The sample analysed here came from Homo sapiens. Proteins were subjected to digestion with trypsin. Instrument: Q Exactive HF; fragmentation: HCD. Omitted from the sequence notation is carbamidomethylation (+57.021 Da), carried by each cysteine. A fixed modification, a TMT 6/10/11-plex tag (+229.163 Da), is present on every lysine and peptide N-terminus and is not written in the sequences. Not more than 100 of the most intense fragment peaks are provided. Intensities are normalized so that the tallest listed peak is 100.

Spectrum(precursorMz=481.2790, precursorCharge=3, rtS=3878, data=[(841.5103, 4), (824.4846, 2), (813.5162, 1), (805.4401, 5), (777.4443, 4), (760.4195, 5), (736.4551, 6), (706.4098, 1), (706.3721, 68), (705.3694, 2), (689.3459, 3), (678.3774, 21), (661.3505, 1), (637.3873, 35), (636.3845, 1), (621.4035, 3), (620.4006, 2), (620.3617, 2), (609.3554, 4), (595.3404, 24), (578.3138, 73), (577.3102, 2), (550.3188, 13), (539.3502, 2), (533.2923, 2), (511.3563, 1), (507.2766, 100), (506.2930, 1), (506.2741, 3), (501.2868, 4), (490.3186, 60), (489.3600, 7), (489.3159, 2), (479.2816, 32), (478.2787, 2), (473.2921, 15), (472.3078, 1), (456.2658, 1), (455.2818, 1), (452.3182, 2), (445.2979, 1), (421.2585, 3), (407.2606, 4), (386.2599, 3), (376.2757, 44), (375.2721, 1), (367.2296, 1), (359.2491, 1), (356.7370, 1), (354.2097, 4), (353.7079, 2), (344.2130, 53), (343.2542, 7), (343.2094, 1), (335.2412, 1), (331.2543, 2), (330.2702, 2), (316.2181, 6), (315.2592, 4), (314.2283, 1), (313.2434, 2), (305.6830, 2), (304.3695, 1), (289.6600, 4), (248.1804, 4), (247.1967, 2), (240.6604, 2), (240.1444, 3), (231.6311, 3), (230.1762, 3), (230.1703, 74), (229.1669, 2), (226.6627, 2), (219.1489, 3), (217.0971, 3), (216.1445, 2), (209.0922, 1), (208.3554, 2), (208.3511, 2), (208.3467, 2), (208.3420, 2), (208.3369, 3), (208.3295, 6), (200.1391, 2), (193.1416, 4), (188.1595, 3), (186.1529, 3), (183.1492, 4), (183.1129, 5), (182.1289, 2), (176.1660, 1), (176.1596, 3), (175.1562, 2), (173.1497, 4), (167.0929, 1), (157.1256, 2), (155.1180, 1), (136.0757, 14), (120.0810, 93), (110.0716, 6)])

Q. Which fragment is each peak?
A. y1 at 376.28 | y2 at 490.32 | y3 at 637.39 | y4 at 736.46 | b1 at 344.21 | b2 at 507.28 | b3 at 578.31 | b4 at 706.37 | b5 at 805.44 | y1-17 at 359.25 | y2-18 at 472.31 | y2-17 at 473.29 | y3-17 at 620.36 | b4-17 at 689.35 | a1 at 316.22 | a2 at 479.28 | a3 at 550.32 | a4 at 678.38 | a5 at 777.44 | immonium F at 120.08 | immonium Y at 136.08 | intact tag at 230.17

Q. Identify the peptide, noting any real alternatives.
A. {"NYAQVFNK": 0.99}

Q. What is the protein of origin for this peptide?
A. eIF5-mimic protein 1 (BZW2, Q9Y6E2), residues 110 to 117.

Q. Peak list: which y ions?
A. y1, y2, y3 and y4.

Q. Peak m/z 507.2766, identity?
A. m/z 507.2766 is identified as b2, representing the first 2 residues (NY), charge 1+.